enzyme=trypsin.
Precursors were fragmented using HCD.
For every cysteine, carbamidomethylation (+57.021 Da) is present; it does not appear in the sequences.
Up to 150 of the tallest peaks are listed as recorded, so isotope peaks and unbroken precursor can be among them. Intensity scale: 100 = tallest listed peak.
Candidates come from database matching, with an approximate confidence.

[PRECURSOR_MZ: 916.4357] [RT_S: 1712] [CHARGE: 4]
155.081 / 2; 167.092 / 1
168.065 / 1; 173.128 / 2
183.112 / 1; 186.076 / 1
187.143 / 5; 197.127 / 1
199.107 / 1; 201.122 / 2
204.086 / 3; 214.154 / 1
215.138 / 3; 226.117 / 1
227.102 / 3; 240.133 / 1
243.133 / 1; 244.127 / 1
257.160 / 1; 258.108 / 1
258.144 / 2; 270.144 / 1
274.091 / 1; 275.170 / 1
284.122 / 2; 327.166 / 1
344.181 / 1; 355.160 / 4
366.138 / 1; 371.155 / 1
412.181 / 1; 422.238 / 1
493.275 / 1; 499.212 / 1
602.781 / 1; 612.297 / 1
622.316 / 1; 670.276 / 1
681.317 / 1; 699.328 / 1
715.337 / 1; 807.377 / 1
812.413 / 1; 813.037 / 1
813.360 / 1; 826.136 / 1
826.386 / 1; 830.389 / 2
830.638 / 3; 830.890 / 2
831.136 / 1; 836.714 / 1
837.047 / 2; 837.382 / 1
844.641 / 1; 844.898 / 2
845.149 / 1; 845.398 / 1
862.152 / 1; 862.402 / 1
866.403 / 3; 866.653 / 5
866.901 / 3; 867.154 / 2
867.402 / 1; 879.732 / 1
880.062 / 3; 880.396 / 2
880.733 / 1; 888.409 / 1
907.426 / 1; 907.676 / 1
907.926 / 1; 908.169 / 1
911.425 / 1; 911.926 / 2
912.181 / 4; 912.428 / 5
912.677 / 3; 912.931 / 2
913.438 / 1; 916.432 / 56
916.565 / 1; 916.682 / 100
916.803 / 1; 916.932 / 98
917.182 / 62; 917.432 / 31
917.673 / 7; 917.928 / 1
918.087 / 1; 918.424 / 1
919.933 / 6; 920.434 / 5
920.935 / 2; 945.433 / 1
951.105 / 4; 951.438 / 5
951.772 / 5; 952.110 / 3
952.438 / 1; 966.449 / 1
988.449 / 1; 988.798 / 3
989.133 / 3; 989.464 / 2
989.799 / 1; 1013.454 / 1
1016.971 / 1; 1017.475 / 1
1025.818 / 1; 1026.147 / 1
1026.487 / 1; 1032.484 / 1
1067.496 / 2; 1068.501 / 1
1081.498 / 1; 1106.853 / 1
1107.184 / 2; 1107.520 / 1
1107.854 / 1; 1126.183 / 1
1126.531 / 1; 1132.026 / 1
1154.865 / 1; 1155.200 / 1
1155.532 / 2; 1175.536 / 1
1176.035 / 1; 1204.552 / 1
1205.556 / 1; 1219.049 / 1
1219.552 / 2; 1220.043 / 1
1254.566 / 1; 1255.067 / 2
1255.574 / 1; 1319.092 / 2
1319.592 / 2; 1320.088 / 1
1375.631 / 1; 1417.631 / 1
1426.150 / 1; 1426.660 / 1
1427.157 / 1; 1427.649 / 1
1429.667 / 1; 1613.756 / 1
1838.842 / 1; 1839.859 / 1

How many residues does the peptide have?
Peptide length = 35 residues.

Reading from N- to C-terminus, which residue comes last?
Lysine, written K.

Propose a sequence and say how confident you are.
LSSGPEQITLEASSTEGHPGAPSPQHTDQTEAFQK
Chance of being right: 99%

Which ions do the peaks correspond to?
155.081 = int GP | 173.128 = a2+ | 183.112 = b2-H2O+ | 187.143 = int IT-CO | 197.127 = int IT-H2O | 199.107 = int PE-CO | 201.122 = b2+ | 215.138 = int IT | 226.117 = int PQ | 227.102 = int PE | 243.133 = int LE | 257.160 = y2-H2O+ | 258.108 = int EQ | 258.144 = y2-NH3+ | 270.144 = b3-H2O+ | 275.170 = y2+ | 284.122 = int GPE | 327.166 = b4-H2O+ | 344.181 = int TLE | 355.160 = int PEQ | 371.155 = int SGPE | 412.181 = int GPEQ | 422.238 = y3+ | 493.275 = y4+ | 602.781 = y10++ | 622.316 = y5+ | 681.317 = b7-H2O+ | 699.328 = b7+ | 715.337 = y12++ | 807.377 = y14++ | 812.413 = b8+ | 813.037 = y23+++ | 836.714 = y24+++ | 837.047 = y24+++ iso1 | 837.382 = y24+++ iso2 | 844.641 = y32++++ | 844.898 = y32++++ iso1 | 845.149 = y32++++ iso2 | 845.398 = y32++++ iso3 | 862.402 = y16-H2O++ | 866.403 = y33++++ | 866.653 = y33++++ iso1 | 866.901 = y33++++ iso2 | 867.154 = y33++++ iso3 | 879.732 = y25+++ | 880.062 = y25+++ iso1 | 880.396 = y25+++ iso2 | 880.733 = y25+++ iso3 | 911.425 = y17-NH3++ | 911.926 = p-H2O++++ | 912.181 = p-NH3++++ | 912.428 = p-NH3++++ iso1 | 912.677 = p-NH3++++ iso2 | 912.931 = p-NH3++++ iso3 | 916.432 = p++++ | 916.682 = p++++ iso1 | 916.932 = p++++ iso2 | 917.182 = p++++ iso3 | 919.933 = y17++ | 920.434 = y17++ iso1 | 920.935 = y17++ iso2 | 951.105 = y27+++ | 951.438 = y27+++ iso1 | 951.772 = y27+++ iso2 | 952.110 = y27+++ iso3 | 966.449 = y8+ | 988.798 = y28+++ | 989.133 = y28+++ iso1 | 989.464 = y28+++ iso2 | 989.799 = y28+++ iso3 | 1016.971 = y19++ | 1017.475 = y19++ iso1 | 1067.496 = y9+ | 1068.501 = y9+ iso1 | 1081.498 = y20++ | 1106.853 = y31+++ | 1107.184 = y31+++ iso1 | 1107.520 = y31+++ iso2 | 1107.854 = y31+++ iso3 | 1132.026 = y21++ | 1154.865 = y33+++ | 1155.200 = y33+++ iso1 | 1155.532 = y33+++ iso2 | 1175.536 = y22++ | 1176.035 = y22++ iso1 | 1204.552 = y10+ | 1205.556 = y10+ iso1 | 1219.049 = y23++ | 1219.552 = y23++ iso1 | 1254.566 = y24++ | 1255.067 = y24++ iso1 | 1255.574 = y24++ iso2 | 1319.092 = y25++ | 1319.592 = y25++ iso1 | 1320.088 = y25++ iso2 | 1375.631 = y26++ | 1417.631 = y27-NH3++ | 1426.150 = y27++ | 1426.660 = y27++ iso1 | 1427.157 = y27++ iso2 | 1427.649 = y27++ iso3 | 1429.667 = y12+ | 1613.756 = y14+ | 1838.842 = y17+ | 1839.859 = y17+ iso1